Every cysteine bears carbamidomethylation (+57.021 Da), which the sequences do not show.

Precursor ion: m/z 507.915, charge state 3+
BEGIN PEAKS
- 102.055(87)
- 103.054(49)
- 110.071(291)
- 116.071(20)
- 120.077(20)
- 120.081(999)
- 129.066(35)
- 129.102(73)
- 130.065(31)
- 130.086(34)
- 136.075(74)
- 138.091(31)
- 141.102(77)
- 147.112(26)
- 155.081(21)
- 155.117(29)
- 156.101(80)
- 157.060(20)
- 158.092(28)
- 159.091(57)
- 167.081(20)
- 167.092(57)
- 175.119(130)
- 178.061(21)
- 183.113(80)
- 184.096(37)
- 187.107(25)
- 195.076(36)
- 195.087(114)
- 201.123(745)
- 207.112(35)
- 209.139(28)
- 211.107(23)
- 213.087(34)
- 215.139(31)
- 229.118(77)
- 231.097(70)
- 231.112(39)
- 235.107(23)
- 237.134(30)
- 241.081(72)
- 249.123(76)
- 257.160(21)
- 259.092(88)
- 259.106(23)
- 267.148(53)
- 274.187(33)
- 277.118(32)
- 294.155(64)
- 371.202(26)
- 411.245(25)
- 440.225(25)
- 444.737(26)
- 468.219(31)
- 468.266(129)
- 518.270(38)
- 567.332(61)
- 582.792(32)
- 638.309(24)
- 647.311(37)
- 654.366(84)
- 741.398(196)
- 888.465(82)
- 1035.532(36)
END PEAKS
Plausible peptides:
1. DLEEFFSSVGHVR, 99%
Chemical formula: C68H100N18O22
Calculated mass: 1520.7260 Da
Cleavages seen: 11 of 12
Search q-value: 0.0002
Neutral mass: 1520.723 Da
Ion assignments: 102.055 is imm. E | 110.071 is imm. H | 120.081 is imm. F | 158.092 is y1-NH3+ | 167.092 is internal GH-CO | 175.119 is y1+ | 187.107 is internal SV | 195.087 is internal GH | 201.123 is a2+ | 207.112 is internal FS-CO | 209.139 is internal HV-CO | 211.107 is b2-H2O+ | 229.118 is b2+ | 231.097 is internal EE-CO | 235.107 is internal FS | 237.134 is internal HV | 241.081 is internal EE-H2O | 249.123 is internal EF-CO | 257.160 is y2-NH3+ | 259.092 is internal EE | 259.106 is internal EF-H2O | 274.187 is y2+ | 277.118 is internal EF | 294.155 is internal VGH | 371.202 is y7++ | 411.245 is y3+ | 444.737 is y8++ | 468.266 is y4+ | 518.270 is y9++ | 567.332 is y5+ | 582.792 is y10++ | 638.309 is y11-H2O++ | 647.311 is y11++ | 654.366 is y6+ | 741.398 is y7+ | 888.465 is y8+ | 1035.532 is y9+

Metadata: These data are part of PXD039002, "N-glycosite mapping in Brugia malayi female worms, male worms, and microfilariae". The sample comes from Brugia malayi. The sample: material: microfilariae; time: microfilariae; treatment: PNGase F deglycosylation in 18O water; extract: total tryptic peptides (no enrichment). enzyme=trypsin. Instrument: Q Exactive; fragmentation: HCD.